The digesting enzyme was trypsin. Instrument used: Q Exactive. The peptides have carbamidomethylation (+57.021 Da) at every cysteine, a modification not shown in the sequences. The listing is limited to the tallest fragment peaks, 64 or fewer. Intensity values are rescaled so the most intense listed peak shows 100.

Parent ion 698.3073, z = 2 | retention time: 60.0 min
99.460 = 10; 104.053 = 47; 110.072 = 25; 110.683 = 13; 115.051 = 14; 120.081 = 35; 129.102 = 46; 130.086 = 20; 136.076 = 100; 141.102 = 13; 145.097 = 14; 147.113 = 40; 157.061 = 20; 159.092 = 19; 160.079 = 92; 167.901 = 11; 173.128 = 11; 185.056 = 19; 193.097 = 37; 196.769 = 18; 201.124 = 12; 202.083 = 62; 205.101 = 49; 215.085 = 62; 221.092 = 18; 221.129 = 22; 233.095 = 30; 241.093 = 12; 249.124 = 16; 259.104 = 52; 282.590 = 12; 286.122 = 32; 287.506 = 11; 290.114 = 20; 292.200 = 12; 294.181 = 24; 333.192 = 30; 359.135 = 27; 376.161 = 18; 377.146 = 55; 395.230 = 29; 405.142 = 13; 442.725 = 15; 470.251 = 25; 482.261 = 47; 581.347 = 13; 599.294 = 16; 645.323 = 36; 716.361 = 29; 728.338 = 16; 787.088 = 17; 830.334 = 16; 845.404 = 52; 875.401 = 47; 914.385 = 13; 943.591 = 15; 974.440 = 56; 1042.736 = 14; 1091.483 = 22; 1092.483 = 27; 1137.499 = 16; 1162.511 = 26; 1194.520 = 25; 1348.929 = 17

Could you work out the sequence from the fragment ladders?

A neutral mass of 1394.600 Da follows from the precursor at m/z 698.3073 with charge 2+.

Stepping through the y ions from the C-terminus, beginning from water plus a proton (19.018):
y1 147.113: +128.095 = K
y2 294.181: +147.068 = F
y3 395.230: +101.049 = T
y4 482.261: +87.031 = S
y5 645.323: +163.062 = Y
y6 716.361: +71.038 = A
y7 845.404: +129.043 = E
y8 974.440: +129.036 = E
y10 1194.520: +220.080 = a gap that may be G + Y (this step gives no order)
Last y -> MH+ (whole peptide): 201.09 = a gap that may be N + S (this step gives no order)

b series, reading in from the N-terminus, initial value a proton (1.007):
b2 202.083: +201.076 = a gap that may be N + S (this step gives no order)
b3 259.104: +57.021 = G

b 259.104 plus y 974.440 differs from the neutral mass plus two protons by 163.07 = Y

Putting the steps together: <201.076>GYEEAYSTFK. This is not a full sequence.

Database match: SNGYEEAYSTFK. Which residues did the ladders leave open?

201.076 = SN (calculated 201.075)
Total: 1394.599 Da calculated, 1394.600 Da from the precursor.

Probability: 0.99
Fragment matches:
136.076	Y immonium
202.083	b2+
974.440	y8+
845.404	y7+
259.104	b3+
482.261	y4+
129.102	y1-H2O+
147.113	y1+
645.323	y5+
120.081	F immonium
716.361	y6+
395.230	y3+
1194.520	y10+
294.181	y2+
130.086	y1-NH3+
185.056	b2-NH3+
405.142	b4-NH3+
241.093	b3-H2O+